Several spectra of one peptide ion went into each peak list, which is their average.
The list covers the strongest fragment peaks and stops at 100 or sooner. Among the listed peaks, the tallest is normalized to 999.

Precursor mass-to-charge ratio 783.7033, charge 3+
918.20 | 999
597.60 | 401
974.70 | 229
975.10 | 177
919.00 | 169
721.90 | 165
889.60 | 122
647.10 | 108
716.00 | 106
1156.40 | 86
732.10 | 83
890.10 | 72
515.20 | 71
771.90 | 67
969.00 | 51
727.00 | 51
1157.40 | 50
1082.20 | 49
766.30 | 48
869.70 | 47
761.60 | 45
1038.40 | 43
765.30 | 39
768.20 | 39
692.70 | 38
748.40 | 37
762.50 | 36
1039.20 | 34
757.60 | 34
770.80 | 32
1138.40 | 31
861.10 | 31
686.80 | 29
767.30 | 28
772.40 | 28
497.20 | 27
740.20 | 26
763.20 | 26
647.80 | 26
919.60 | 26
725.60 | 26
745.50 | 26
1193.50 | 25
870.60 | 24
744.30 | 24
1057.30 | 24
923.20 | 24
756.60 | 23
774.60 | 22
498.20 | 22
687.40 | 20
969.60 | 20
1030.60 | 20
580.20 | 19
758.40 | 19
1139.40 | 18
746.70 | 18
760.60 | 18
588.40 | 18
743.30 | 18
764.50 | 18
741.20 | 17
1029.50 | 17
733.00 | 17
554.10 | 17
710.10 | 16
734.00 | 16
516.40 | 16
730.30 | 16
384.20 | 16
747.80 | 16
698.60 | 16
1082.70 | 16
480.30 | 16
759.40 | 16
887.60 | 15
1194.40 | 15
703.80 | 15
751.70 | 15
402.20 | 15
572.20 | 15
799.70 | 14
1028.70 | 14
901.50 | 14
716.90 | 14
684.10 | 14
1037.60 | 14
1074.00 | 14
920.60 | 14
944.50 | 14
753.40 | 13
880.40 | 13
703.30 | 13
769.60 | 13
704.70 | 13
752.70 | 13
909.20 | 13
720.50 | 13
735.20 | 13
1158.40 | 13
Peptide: DASQIGGEEGLVPSQHPGQADEK (0.99)
Mods: none
Monoisotopic mass: 2348.0880 Da
Intensity explained: 54%
Backbone bonds with an ion: 10 of 22
Source protein: Leucine-rich repeat flightless-interacting protein 1 (Lrrfip1, Q66HF9)
Protein positions: 673-695
Protein's organism: Rattus norvegicus
Order not fixed by the main ion series: D1-A2, G7-E9, G10-L11, P13-H16, G18-K23
Ions assigned:
mz,ion
647.10,y6
744.30,y7
1193.50,y11
597.60,y11²⁺
732.10,y14²⁺
889.60,y17²⁺
918.20,y18²⁺
974.70,y19²⁺
1038.40,y20²⁺
721.90,y21³⁺
515.20,b5
1057.30,b11
1156.40,b12
497.20,b5-H2O
740.20,b8-H2O
716.00,y21-H2O³⁺ or y21-NH3³⁺
1157.40,b12 iso1
1194.40,y11 iso1

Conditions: The material is from Rattus norvegicus. Tandem mass spectra were obtained by CID. The fragment scans are low resolution (about ±0.5 m/z).